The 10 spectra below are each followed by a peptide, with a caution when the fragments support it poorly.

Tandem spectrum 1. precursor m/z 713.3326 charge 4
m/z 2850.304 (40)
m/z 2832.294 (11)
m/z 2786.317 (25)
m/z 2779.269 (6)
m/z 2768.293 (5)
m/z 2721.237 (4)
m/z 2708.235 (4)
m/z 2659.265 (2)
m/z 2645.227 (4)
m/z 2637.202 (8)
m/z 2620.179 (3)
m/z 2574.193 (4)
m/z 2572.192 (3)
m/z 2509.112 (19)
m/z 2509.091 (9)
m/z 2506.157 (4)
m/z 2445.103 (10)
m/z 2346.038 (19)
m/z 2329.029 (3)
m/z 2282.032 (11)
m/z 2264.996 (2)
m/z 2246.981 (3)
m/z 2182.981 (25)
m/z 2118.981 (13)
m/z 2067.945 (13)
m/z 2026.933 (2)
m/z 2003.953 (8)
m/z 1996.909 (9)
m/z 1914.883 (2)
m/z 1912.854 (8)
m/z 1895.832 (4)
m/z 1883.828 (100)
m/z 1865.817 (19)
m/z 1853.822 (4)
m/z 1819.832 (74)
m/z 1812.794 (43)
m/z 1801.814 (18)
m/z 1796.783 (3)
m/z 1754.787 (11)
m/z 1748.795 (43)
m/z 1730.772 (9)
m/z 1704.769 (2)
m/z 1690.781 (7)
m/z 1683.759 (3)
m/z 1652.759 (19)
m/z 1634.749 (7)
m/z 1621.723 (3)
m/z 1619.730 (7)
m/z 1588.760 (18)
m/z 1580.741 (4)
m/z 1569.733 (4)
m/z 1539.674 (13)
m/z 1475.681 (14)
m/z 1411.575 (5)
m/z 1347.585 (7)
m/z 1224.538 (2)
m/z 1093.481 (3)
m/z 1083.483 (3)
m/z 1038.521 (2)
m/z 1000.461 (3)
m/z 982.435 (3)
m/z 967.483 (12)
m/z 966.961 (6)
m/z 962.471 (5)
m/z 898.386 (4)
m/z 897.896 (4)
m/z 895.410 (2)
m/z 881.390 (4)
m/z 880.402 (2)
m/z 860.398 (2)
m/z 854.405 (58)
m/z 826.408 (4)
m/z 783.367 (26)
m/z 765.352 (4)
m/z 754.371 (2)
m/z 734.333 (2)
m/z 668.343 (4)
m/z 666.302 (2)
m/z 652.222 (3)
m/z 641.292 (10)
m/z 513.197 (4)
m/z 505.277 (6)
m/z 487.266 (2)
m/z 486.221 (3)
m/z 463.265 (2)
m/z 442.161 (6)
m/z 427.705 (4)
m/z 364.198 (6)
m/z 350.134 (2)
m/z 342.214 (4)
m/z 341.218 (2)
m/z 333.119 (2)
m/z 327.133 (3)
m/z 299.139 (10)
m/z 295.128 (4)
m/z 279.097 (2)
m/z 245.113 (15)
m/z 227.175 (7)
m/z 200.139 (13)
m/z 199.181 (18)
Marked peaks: 200.139: internal AK, 245.113: y2, 279.097: internal YD, 299.139: internal YY-CO, 327.133: internal YY, 342.214: b4, 350.134: internal YDA, 427.705: b8 2+, 442.161: internal YYD, 486.221: y5, 487.266: b5-H2O, 505.277: b5, 513.197: internal YYDA, 666.302: y17 3+, 668.343: b6, 765.352: b7-H2O, 783.367: b7, 826.408: a8, 854.405: b8, 897.896: y15-H2O 2+, 898.386: y15-NH3 2+, 962.471: b17-H2O 2+, 967.483: b9, 1038.521: b10, 1083.483: y19-NH3 2+, 1347.585: y12-CH4SO, 1411.575: y12, 1475.681: y13-CH4SO, 1539.674: y13, 1588.760: y14-CH4SO, 1634.749: y14-H2O, 1652.759: y14, 1748.795: y15-CH4SO, 1812.794: y15, 1819.832: y16-CH4SO, 1865.817: y16-H2O, 1883.828: y16, 1996.909: y17, 2003.953: y18-CH4SO, 2067.945: y18, 2118.981: y19-CH4SO, 2182.981: y19, 2282.032: y20-CH4SO, 2329.029: y20-NH3, 2346.038: y20, 2445.103: b21-NH3, 2509.112: y21, 2620.179: y22-NH3, 2637.202: y22, 2708.235: y23, 2779.269: y24, 2850.304: parent
Proposed peptide: AAAKYYDAIAC(cam)LKNLQM(ox)KEQPGSPE, carrying a calcium ion in place of two protons (+37.947 Da) at an undetermined site, fairly high, 85%
Protein's organism: Homo sapiens

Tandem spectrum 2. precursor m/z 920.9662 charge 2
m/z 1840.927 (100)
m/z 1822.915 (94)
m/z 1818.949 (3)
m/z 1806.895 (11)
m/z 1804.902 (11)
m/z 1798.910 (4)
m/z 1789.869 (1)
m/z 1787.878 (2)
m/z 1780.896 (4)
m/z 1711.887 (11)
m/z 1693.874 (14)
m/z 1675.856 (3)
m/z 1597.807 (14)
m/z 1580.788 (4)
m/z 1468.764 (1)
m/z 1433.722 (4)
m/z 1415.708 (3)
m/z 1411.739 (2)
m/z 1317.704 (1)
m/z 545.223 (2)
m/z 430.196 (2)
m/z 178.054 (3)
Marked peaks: 545.223: y4, 1415.708: b12-H2O, 1433.722: b12, 1580.788: b13, 1597.807: y13, 1675.856: b14-H2O, 1693.874: b14, 1840.927: parent
Proposed peptide: KDRQNRLGAKEDFLE + a sodium ion in place of a proton (+21.982 Da) (site open), low, 40%

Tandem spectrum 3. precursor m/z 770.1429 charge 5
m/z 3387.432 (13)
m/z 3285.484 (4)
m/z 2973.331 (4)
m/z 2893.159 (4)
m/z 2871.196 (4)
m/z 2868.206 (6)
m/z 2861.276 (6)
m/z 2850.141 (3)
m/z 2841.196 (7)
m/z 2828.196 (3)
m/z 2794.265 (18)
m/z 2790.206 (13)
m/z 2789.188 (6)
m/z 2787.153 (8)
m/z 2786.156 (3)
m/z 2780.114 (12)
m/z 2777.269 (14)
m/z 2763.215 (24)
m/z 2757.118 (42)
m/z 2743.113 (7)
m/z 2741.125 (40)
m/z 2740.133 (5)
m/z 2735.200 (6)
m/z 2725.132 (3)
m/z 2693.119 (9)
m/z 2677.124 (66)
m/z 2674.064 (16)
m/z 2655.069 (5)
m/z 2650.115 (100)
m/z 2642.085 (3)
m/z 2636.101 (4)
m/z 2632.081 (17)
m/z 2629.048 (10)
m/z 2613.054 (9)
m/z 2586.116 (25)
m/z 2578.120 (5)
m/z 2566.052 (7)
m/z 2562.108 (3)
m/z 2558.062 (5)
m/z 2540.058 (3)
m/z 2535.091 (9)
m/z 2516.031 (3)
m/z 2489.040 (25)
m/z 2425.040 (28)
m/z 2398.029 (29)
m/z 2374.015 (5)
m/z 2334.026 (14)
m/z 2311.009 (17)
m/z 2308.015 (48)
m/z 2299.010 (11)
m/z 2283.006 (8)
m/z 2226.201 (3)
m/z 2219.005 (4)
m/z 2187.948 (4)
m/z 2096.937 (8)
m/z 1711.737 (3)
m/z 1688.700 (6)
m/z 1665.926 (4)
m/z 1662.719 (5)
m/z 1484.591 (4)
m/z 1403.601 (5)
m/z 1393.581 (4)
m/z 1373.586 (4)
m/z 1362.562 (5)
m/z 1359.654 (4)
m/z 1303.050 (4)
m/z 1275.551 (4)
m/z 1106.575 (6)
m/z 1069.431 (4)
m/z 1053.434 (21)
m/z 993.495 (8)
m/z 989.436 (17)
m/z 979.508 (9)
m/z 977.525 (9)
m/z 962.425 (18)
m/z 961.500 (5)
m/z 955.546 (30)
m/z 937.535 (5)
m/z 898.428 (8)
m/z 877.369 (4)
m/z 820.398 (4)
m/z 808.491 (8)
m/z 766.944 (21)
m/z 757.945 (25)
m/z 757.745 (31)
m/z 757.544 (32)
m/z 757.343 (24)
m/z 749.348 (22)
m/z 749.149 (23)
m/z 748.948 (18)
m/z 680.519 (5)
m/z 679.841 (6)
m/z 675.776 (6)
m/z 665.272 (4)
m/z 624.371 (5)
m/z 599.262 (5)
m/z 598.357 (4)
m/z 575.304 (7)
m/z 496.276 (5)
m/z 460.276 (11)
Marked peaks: 460.276: y4, 679.841: y12 2+, 757.343: parent-CH4SO 5+, 757.544: parent-CH4SO 5+ isotope, 757.745: parent-CH4SO 5+ 2nd isotope, 757.945: parent-CH4SO 5+ 3rd isotope, 962.425: parent 4+, 989.436: b9-CH4SO, 993.495: y9, 1053.434: b9, 1106.575: y10, 1362.562: b24-NH3 2+, 1484.591: b12, 2187.948: b19, 2374.015: b21, 2425.040: b22-CH4SO, 2489.040: b22, 2562.108: b23-CH4SO, 2677.124: b24-CH4SO, 2741.125: b24, 2790.206: b25-CH4SO, 2794.265: y25, 3387.432: b30
Proposed peptide: GRC(cam)GGRM(ox)FDC(cam)RDVAFTVGEGEDHDIPIGIDKALE and a calcium ion in place of two protons (+37.947 Da), position not fixed by the fragments, low, 40%

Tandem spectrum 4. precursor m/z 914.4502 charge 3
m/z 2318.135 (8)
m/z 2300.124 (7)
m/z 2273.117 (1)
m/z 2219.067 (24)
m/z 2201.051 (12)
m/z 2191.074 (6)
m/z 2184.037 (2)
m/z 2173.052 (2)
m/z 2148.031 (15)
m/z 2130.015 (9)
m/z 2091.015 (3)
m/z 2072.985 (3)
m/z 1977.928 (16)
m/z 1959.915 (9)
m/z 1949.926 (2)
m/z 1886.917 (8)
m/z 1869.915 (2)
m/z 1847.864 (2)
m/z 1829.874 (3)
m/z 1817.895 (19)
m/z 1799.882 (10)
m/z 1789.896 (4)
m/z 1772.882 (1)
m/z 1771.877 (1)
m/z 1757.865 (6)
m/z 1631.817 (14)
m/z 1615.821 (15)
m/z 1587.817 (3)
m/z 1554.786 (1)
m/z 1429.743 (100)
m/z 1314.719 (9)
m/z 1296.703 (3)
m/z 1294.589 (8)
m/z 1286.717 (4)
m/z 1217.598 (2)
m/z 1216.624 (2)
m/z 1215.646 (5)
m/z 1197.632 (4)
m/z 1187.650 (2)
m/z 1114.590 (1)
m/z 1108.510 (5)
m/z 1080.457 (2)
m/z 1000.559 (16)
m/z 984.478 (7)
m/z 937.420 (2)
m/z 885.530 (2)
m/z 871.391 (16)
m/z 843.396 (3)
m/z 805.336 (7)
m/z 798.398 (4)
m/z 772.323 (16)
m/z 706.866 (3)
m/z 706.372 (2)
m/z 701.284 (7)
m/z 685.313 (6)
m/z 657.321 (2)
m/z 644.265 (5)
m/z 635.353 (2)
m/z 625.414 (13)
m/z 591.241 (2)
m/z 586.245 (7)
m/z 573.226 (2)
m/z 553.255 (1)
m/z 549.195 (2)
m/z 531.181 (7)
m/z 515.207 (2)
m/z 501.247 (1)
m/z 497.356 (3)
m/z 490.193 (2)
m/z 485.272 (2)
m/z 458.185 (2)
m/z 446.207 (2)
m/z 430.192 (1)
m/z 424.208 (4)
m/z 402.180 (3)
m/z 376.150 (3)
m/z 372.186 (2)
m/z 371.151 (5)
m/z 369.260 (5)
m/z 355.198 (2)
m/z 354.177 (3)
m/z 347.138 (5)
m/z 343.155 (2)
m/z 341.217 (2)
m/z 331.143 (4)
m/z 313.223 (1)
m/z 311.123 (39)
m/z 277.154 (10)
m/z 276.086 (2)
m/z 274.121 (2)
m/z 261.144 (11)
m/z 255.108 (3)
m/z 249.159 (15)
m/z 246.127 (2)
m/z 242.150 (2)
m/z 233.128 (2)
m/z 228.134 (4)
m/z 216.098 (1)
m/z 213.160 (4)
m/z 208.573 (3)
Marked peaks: 213.160: b2, 216.098: internal NT, 228.134: internal GAV, 242.150: internal LGA, 246.127: internal C(cam)L-CO, 249.159: internal LY-CO, 274.121: internal C(cam)L, 277.154: internal LY, 311.123: y2, 331.143: internal C(cam)LG, 341.217: internal LGAV, 369.260: b3, 376.150: internal PYD, 402.180: internal C(cam)LGA, 424.208: y3, 430.192: internal DNTV, 490.193: internal PYDN, 497.356: b4, 549.195: internal WW(ox)C(cam), 591.241: internal PYDNT, 625.414: b5, 706.372: b12-H2O 2+, 706.866: b12-NH3 2+, 885.530: b7, 1000.559: b8, 1108.510: y9-H2O, 1114.590: b9, 1187.650: a10, 1197.632: b10-H2O, 1215.646: b10, 1286.717: a11, 1294.589: y10-H2O, 1296.703: b11-H2O, 1314.719: b11, 1429.743: b12, 1587.817: a13, 1615.821: b13, 1789.896: a14, 1799.882: b14-H2O, 1817.895: b14, 1949.926: a15, 1959.915: b15-H2O, 1977.928: b15, 2072.985: b16-H2O, 2091.015: b16, 2130.015: b17-H2O, 2148.031: b17, 2191.074: a18, 2201.051: b18-H2O, 2219.067: b18, 2300.124: b19-H2O, 2318.135: b19
Proposed peptide: VIRKQPYDNTVDWW(ox)C(cam)LGAVLYE, low, 55%; or VIRKQPYDNTVDW(ox)WC(cam)LGAVLYE, very low, 15%

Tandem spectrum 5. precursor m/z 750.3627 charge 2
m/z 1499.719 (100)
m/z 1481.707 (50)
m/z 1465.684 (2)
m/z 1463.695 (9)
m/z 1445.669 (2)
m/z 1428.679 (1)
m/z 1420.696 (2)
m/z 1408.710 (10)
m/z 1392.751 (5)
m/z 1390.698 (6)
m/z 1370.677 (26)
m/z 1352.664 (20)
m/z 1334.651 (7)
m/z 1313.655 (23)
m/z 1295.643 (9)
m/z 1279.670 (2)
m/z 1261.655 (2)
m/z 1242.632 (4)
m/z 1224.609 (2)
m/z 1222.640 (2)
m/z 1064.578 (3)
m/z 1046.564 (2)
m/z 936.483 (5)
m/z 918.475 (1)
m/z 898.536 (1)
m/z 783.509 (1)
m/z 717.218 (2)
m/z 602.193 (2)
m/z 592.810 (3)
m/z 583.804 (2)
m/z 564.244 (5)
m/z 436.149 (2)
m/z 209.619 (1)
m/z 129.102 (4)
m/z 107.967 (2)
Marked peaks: 436.149: y3, 564.244: y4, 717.218: y5, 783.509: b7, 918.475: b8-H2O, 936.483: b8, 1046.564: b9-H2O, 1064.578: b9, 1224.609: b10, 1295.643: y10-H2O, 1313.655: y10, 1334.651: b11-H2O, 1352.664: b11, 1428.679: y11, 1499.719: parent
Proposed peptide: ADKKKVLDKC(cam)QE + a calcium ion in place of two protons (+37.947 Da) (site open), fairly high, 90%
Protein's organism: Homo sapiens

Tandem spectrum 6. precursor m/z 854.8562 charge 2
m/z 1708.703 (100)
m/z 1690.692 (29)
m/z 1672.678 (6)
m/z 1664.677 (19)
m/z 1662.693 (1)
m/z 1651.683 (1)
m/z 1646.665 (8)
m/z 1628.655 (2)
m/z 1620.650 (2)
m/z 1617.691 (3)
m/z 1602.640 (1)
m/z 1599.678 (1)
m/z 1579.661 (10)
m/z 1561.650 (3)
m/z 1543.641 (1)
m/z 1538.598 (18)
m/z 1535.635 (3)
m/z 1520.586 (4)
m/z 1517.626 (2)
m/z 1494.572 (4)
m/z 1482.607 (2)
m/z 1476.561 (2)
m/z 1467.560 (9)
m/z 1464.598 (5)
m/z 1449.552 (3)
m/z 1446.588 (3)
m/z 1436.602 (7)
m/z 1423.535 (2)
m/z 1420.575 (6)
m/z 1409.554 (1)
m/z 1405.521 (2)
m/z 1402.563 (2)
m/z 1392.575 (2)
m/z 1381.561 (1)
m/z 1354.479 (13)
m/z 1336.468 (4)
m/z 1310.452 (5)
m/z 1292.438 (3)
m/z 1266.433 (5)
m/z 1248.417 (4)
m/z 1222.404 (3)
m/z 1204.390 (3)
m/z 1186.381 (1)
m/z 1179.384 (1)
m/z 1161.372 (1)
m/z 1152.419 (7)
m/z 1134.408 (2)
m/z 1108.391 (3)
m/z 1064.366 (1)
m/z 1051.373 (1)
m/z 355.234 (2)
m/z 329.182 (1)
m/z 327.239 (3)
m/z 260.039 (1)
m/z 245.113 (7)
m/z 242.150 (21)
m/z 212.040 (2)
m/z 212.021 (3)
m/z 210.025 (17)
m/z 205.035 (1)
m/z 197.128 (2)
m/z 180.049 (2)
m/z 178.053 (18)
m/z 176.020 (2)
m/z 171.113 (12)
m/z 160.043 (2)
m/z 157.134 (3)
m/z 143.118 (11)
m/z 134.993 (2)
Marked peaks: nothing assigned
Proposed peptide: no confident match

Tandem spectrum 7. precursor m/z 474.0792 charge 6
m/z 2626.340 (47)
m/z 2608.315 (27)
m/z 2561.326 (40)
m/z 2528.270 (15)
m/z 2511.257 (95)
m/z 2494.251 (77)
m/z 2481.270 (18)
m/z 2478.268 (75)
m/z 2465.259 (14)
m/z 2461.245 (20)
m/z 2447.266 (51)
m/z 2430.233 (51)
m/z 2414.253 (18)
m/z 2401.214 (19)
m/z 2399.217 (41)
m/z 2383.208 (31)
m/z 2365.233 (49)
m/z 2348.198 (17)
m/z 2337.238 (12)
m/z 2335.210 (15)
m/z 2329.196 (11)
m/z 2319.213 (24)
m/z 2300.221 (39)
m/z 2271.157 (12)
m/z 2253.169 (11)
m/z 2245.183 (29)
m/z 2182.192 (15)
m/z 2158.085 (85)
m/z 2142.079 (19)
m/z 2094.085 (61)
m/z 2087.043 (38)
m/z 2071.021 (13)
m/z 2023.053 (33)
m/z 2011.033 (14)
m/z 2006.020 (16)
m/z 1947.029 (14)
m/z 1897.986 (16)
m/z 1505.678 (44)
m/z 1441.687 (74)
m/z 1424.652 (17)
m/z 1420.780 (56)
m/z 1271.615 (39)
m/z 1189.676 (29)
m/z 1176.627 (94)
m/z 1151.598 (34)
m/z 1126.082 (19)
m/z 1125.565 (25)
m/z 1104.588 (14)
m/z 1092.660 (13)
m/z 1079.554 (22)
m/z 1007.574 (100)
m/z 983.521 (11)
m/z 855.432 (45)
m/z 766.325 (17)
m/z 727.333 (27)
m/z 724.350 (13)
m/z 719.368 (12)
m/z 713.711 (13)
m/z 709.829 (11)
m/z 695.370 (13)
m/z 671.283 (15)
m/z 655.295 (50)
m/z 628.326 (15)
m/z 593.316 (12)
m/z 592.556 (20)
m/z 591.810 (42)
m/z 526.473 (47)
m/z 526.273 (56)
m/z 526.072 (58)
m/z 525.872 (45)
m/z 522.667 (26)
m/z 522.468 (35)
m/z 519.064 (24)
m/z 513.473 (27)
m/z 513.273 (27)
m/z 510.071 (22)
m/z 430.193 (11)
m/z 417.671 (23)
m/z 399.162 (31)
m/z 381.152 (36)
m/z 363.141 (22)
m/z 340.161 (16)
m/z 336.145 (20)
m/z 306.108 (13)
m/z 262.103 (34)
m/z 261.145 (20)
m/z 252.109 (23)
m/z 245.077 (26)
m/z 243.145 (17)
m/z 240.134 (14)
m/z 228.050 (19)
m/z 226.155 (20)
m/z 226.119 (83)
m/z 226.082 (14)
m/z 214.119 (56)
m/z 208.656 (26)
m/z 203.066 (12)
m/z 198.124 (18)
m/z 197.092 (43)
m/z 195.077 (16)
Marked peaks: 197.092: b2-NH3, 214.119: b2, 245.077: y2-NH3, 262.103: y2, 340.161: internal NPQ, 381.152: y3-H2O, 399.162: y3, 709.829: y11 2+, 727.333: y6, 855.432: y7, 983.521: y8, 1079.554: y18 2+, 1271.615: y10, 1441.687: y12-CH4SO, 1505.678: y12, 2023.053: y17-CH4SO, 2087.043: y17, 2094.085: y18-CH4SO, 2158.085: y18, 2383.208: y20-NH3, 2511.257: y21-NH3, 2528.270: y21, 2561.326: y22-CH4SO, 2608.315: y22-NH3
Proposed peptide: VNPQNKAARLQISM(ox)C(cam)QKKAKEHNE as its M+1 isotope, low, 55%; or VNPQN(deam)KAARLQISM(ox)C(cam)QKKAKEHNE, very low, 30%; or VNPQ(deam)NKAARLQISM(ox)C(cam)QKKAKEHNE, very low, 10%
Protein's organism: Homo sapiens

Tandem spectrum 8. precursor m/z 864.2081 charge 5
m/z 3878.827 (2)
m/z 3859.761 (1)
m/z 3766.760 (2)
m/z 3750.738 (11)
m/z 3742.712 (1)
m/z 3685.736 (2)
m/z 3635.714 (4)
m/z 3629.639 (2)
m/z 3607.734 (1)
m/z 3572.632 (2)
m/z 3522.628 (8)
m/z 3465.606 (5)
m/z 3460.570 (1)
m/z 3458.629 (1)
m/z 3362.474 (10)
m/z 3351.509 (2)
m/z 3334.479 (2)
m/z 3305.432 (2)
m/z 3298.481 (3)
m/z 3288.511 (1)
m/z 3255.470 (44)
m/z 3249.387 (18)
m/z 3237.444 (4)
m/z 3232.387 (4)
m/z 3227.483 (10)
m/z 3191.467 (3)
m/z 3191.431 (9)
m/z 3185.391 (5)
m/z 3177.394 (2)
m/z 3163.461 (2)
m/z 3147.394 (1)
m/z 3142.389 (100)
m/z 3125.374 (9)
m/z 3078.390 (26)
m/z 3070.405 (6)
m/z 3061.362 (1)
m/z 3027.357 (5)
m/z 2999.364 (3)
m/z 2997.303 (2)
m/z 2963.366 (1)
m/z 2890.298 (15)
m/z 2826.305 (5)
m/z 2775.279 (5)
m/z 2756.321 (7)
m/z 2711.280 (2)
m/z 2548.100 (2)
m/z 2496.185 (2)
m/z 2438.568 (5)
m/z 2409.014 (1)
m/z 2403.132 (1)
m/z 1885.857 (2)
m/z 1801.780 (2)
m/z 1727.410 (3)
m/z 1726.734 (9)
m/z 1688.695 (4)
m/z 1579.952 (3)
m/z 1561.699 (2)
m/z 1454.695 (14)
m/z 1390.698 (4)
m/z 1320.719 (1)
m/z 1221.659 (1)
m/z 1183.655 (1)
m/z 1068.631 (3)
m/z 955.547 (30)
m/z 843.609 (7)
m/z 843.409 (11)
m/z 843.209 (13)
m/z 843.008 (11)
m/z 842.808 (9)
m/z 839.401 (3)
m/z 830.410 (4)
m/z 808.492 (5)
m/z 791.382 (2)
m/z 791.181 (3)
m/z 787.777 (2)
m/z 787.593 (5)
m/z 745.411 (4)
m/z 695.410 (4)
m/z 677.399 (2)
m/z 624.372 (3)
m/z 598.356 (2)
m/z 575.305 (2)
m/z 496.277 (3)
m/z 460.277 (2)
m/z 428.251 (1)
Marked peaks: 460.277: y4, 575.305: y5, 745.411: y7, 955.547: y9, 1068.631: y10, 1183.655: y11, 1320.719: y12, 1561.699: b13, 2756.321: y25, 2997.303: b26, 3163.461: y28-H2O, 3232.387: b28-NH3, 3249.387: b28, 3334.479: a29, 3362.474: b29, 3572.632: b31, 3629.639: b32, 3742.712: b33
Proposed peptide: IHLEGRC(cam)GGRM(diox)FDC(cam)RDVAFTVGEGEDHDIPIGIDKALE, very low, 30%

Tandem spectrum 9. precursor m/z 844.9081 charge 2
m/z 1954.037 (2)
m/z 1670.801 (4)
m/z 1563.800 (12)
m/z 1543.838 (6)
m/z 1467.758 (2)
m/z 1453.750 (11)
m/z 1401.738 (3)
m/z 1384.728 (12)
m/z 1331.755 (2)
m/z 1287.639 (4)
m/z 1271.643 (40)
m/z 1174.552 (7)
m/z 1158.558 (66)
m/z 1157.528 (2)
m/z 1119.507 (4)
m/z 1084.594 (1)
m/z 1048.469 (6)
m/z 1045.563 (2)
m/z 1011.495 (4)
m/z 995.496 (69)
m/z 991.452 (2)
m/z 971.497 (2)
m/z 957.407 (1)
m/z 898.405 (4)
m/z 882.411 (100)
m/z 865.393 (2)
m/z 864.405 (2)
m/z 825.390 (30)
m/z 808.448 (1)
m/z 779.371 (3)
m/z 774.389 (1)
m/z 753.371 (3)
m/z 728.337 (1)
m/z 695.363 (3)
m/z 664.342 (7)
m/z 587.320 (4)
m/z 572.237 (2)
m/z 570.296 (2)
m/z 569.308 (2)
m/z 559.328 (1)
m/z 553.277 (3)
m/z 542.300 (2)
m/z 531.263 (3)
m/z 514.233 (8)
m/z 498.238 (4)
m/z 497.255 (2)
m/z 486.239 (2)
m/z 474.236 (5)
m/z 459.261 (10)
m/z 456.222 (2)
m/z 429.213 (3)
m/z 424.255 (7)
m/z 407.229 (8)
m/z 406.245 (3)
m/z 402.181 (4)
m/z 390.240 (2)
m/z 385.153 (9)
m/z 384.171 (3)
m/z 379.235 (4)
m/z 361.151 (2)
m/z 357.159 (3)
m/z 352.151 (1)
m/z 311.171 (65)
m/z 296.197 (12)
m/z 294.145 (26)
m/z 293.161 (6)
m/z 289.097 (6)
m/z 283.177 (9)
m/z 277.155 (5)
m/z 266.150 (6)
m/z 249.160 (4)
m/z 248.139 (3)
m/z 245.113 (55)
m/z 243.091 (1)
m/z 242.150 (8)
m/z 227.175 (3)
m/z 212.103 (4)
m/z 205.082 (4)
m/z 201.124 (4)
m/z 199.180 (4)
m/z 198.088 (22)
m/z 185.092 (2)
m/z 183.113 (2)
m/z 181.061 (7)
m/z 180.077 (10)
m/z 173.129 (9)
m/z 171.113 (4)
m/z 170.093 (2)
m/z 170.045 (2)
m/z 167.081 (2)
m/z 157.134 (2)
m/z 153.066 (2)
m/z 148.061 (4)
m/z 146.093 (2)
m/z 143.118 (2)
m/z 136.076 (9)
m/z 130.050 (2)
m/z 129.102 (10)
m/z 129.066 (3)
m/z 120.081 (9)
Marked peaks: nothing assigned
Proposed peptide: none found

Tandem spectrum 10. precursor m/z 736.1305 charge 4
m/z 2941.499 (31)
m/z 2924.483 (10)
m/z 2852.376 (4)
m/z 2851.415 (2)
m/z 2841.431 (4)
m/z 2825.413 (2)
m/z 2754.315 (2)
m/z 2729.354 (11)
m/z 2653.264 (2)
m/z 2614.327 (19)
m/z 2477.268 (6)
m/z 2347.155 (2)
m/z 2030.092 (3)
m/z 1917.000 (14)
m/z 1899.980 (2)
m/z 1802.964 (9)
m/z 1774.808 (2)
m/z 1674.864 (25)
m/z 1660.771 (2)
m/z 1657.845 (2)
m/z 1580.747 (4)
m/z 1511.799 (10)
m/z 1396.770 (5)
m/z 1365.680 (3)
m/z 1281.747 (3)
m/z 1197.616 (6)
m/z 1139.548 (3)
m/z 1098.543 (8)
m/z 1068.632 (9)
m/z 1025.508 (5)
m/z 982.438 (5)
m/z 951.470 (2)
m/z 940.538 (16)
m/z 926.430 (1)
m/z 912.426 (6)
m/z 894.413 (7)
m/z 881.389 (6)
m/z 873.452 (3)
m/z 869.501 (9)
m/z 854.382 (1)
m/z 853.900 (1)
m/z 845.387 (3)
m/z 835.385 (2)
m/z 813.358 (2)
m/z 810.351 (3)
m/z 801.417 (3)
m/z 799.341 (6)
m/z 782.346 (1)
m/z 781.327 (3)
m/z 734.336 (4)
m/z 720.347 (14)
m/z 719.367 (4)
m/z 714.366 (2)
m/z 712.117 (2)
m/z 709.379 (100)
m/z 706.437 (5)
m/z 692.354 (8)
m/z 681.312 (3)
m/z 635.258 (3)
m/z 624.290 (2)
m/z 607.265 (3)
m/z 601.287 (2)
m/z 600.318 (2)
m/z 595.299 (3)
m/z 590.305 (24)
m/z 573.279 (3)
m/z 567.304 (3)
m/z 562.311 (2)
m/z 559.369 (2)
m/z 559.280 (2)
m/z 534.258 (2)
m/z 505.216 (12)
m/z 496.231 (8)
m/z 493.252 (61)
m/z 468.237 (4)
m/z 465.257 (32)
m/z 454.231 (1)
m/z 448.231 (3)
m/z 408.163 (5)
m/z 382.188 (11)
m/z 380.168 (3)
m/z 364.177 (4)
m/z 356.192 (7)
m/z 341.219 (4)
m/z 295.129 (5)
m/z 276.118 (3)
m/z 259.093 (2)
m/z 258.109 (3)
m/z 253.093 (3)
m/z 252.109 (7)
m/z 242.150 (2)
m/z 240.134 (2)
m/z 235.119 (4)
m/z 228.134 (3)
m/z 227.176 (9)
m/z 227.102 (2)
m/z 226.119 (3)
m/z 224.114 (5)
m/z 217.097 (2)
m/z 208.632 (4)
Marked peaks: 341.219: internal ILN, 559.369: y5, 607.265: b5-H2O, 706.437: y6, 781.327: b7-H2O, 799.341: b7, 869.501: y7, 894.413: b8-H2O, 912.426: b8, 940.538: y8, 1025.508: b9, 1068.632: y9, 1139.548: b10, 1281.747: y11, 1396.770: y12, 1511.799: y13, 1657.845: y14-NH3, 1660.771: b14, 1674.864: y14, 1774.808: b15, 1802.964: y15, 1899.980: y16-NH3, 1917.000: y16, 2030.092: y17, 2477.268: y21, 2614.327: y22, 2729.354: y23, 2825.413: y24-NH3, 2941.499: parent
Proposed peptide: VLDHC(cam)SSILNKYDDNVKAYFKRGKA, high, 99%
Protein's organism: Homo sapiens | Residues the ladder does not order: V1-L2, C5-S7, K21-A25

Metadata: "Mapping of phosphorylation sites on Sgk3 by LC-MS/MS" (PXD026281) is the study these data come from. organism=Homo sapiens. Cleaved with Glu-C. What were the spectra measured on? Q Exactive. Multiply charged fragments may be listed at their singly charged m/z, since the data were charge-deconvoluted.